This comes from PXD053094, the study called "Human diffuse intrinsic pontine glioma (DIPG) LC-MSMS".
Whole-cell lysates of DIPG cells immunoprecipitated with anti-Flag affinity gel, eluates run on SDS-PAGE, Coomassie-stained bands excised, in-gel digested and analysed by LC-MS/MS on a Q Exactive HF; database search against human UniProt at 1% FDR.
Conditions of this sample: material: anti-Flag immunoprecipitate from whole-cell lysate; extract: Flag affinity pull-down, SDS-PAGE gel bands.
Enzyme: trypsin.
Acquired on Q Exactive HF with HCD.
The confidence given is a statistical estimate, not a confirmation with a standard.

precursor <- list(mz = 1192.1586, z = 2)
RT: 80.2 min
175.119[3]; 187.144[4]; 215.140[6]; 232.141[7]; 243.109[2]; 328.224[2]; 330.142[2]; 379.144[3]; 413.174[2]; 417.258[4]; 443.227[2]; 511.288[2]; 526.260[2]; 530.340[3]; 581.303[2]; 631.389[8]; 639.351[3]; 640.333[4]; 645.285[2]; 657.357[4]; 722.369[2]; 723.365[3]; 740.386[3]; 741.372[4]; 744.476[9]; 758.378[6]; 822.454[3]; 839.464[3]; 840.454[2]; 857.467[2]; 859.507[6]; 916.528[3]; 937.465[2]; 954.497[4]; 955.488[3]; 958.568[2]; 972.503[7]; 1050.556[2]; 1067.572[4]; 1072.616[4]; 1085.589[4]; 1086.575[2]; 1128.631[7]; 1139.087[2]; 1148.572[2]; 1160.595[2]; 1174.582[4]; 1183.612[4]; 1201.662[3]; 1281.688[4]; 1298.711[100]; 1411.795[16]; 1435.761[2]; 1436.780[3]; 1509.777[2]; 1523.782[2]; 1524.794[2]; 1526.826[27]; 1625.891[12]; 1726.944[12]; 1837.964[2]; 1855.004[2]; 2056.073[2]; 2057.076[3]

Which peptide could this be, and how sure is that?
TILSNQTVDIPENVDITLK(cam)GR
Confidence in the match: 0.90
Next best: none

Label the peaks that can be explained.
y1 175.119
a2 187.144
b2 215.140
y2 232.141
int(NQ) 243.109
b3 328.224
int(SNQ) 330.142
y3 417.258
int(LSNQ) 443.227
b5-18 511.288
y4 530.340
y5 631.389
b6-18 639.351
b6-17 640.333
b6 657.357
b7-17 741.372
y6 744.476
b8-18 839.464
b8-17 840.454
b8 857.467
y7 859.507
b9-18 954.497
y8 958.568
b9 972.503
b10-18 1067.572
y9 1072.616
b10 1085.589
y10 1201.662
y11-17 1281.688
y11 1298.711
y12 1411.795
b14 1524.794
y13 1526.826
y14 1625.891
y15 1726.944
y16-17 1837.964
y16 1855.004
y18 2056.073
y18 iso1 2057.076

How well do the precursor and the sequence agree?
Using the theoretical m/z of 1192.1450, one obtains an error of +11.4 ppm.

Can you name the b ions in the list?
b2, b3, b6, b8, b9, b10 and b14.